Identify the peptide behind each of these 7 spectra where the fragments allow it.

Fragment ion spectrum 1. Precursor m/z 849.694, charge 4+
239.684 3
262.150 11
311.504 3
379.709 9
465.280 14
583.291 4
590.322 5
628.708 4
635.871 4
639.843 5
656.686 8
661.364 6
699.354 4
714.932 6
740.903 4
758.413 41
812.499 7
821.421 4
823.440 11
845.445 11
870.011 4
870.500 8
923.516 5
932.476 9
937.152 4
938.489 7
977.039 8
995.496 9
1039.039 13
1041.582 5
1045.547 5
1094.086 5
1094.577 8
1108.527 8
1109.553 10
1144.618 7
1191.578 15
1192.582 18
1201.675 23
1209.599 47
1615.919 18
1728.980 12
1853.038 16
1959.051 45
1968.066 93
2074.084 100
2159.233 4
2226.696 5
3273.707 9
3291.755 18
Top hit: not identified

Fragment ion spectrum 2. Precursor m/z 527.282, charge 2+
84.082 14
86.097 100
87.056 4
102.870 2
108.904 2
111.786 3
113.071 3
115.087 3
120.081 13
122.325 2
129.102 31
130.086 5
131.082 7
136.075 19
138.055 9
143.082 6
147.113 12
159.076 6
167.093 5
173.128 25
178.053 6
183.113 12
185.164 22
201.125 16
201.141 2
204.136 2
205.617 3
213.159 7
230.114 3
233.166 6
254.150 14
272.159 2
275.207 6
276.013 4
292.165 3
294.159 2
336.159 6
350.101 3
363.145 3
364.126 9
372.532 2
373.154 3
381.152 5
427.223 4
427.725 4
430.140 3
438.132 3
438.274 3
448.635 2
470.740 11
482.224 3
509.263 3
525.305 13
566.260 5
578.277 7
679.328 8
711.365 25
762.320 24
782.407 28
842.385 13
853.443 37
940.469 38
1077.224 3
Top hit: LSAAADSYKK
Chance of being right: 0.99
Explained peaks: {"L/I immonium": 86.097, "y9": 940.469, "y8": 853.443, "y1-H2O": 129.102, "y7": 782.407, "y6": 711.365, "a2": 173.128, "Y immonium": 136.075, "b2": 201.125, "b3-H2O": 254.150, "K-NH3 immonium": 84.082, "y4": 525.305, "y1": 147.113, "b2-H2O": 183.113, "y9²⁺": 470.740, "int SA-CO": 131.082, "int AA": 143.082, "int SA": 159.076, "y2": 275.207, "y1-NH3": 130.086, "y8²⁺ M+1": 427.725, "y8²⁺": 427.223, "int AA-CO": 115.087, "y3": 438.274, "int SAA": 230.114, "int YK": 292.165, "b3": 272.159}

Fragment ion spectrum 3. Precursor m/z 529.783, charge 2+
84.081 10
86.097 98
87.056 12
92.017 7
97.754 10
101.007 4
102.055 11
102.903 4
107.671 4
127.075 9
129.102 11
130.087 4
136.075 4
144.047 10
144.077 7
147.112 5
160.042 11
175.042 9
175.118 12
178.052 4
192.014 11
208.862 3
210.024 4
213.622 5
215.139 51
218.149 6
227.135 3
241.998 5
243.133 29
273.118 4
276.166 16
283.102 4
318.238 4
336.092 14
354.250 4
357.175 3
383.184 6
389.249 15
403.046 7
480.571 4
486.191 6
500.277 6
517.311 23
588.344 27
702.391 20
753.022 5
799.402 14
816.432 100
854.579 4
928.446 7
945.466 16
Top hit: LENNAQITR
Chance of being right: 0.99
Explained peaks: {"y7": 816.432, "L/I immonium": 86.097, "a2": 215.139, "b2": 243.133, "y5": 588.344, "y4": 517.311, "y6": 702.391, "y8": 945.466, "y2": 276.166, "y3": 389.249, "y7-NH3": 799.402, "y1": 175.118, "N immonium": 87.056, "E immonium": 102.055, "y8-NH3": 928.446, "y4-NH3": 500.277, "b3": 357.175}

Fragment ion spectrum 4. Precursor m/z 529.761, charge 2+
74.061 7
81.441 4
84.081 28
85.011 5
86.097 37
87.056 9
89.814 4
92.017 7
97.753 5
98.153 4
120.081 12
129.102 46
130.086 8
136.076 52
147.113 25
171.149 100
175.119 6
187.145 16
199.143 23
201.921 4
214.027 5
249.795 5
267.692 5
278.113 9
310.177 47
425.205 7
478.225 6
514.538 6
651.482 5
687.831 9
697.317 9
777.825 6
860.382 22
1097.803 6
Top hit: VVYNSAN(+0.98)YK
Chance of being right: 0.98
Explained peaks: {"a2": 171.149, "Y immonium": 136.076, "y2": 310.177, "y1-H2O": 129.102, "K-NH3 immonium": 84.081, "y1": 147.113, "b2": 199.143, "y7": 860.382, "y6": 697.317, "int YN": 278.113, "N immonium": 87.056, "y1-NH3": 130.086, "y3": 425.205}

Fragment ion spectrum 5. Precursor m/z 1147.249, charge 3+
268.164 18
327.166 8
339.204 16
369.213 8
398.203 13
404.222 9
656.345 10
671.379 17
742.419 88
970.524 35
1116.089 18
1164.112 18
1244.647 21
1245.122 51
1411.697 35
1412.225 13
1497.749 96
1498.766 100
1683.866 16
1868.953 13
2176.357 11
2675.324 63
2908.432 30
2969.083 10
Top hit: AITATASFWYTAWVN(+0.98)AGKPDLSDLDAPAVTQR isolated at M+2
Chance of being right: 0.80
Lower-ranked matches: AITATASFWYTAWVNAGKPDLSDLDAPAVTQR isolated at M+3 [0.10]
Explained peaks, assuming the first: {"y14": 1497.749, "y7": 742.419, "y24": 2675.324, "y23²⁺": 1245.122, "y9": 970.524, "y25²⁺": 1411.697, "b3-H2O": 268.164, "y6": 671.379, "b4-H2O": 339.204, "y31²⁺": 1683.866, "int GKPD": 398.203, "y18": 1868.953, "y3": 404.222, "int PAVT": 369.213}

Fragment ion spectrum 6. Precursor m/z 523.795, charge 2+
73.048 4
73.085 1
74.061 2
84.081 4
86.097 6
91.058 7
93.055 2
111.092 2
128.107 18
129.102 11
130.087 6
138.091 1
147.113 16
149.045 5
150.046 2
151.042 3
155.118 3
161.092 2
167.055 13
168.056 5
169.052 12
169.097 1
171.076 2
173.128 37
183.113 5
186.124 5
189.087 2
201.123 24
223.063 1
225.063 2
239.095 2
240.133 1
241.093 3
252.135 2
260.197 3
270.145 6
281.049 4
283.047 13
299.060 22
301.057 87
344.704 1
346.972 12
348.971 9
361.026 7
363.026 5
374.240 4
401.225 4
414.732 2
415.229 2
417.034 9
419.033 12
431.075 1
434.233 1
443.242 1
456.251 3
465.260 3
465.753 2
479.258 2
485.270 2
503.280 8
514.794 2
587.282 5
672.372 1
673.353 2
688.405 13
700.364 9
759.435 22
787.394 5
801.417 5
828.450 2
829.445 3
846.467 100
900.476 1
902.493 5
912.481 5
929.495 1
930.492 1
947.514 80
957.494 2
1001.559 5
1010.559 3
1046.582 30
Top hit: VTSAK(+57.02)ENIK
Chance of being right: 0.75
Explained peaks: {"y7": 846.467, "y8": 947.514, "a2": 173.128, "parent": 1046.582, "b2": 201.123, "y6": 759.435, "y1": 147.113, "y5": 688.405, "y1-H2O": 129.102, "y4": 503.280, "y1-NH3": 130.087, "b3-H2O": 270.145, "L/I immonium": 86.097, "b2-H2O": 183.113, "b7": 787.394, "K-NH3 immonium": 84.081, "y3": 374.240, "y7-NH3": 829.445, "y8-H2O²⁺": 465.260, "y2": 260.197, "parent-H2O²⁺": 514.794, "int TS-H2O": 171.076, "int TS-CO": 161.092, "b6": 673.353, "T immonium": 74.061, "int TS": 189.087, "y4-H2O": 485.270, "y7-H2O²⁺ M+1": 415.229, "y7-H2O": 828.450, "y8-NH3²⁺": 465.753, "y7-H2O²⁺": 414.732, "y5²⁺": 344.704, "y8-NH3": 930.492, "b8": 900.476}

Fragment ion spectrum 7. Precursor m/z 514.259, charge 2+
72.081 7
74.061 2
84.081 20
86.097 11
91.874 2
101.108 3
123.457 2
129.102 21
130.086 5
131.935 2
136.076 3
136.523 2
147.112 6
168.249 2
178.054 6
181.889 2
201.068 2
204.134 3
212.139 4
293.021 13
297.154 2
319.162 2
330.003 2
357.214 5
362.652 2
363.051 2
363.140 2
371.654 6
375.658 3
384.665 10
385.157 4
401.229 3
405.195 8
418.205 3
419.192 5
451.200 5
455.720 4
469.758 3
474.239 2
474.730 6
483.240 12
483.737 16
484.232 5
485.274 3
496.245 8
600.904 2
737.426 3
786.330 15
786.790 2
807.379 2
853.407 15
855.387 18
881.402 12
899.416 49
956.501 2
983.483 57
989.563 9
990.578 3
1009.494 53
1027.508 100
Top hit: KIN(+0.98)FDFDK
Chance of being right: 0.95
Explained peaks: {"parent": 1027.508, "y7": 899.416, "y1-H2O": 129.102, "K-NH3 immonium": 84.081, "a7": 853.407, "y6": 786.330, "b7": 881.402, "L/I immonium": 86.097, "y6-H2O²⁺": 384.665, "y1": 147.112, "b3": 357.214, "y1-NH3": 130.086, "y6-NH3²⁺": 385.157, "a1": 101.108}

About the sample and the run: Species: Flavobacterium johnsoniae. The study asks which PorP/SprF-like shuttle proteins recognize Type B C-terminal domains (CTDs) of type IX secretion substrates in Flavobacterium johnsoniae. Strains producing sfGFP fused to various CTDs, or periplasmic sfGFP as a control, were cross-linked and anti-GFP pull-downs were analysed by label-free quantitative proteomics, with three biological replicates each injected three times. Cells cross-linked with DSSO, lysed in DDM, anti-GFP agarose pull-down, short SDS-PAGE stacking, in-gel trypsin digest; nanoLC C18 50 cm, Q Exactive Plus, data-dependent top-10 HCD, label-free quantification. Digestion was done with trypsin. Which instrument? Q Exactive Plus. Peaks come from MaxQuant's processed lists, in which most multiply charged fragments are given as 1+.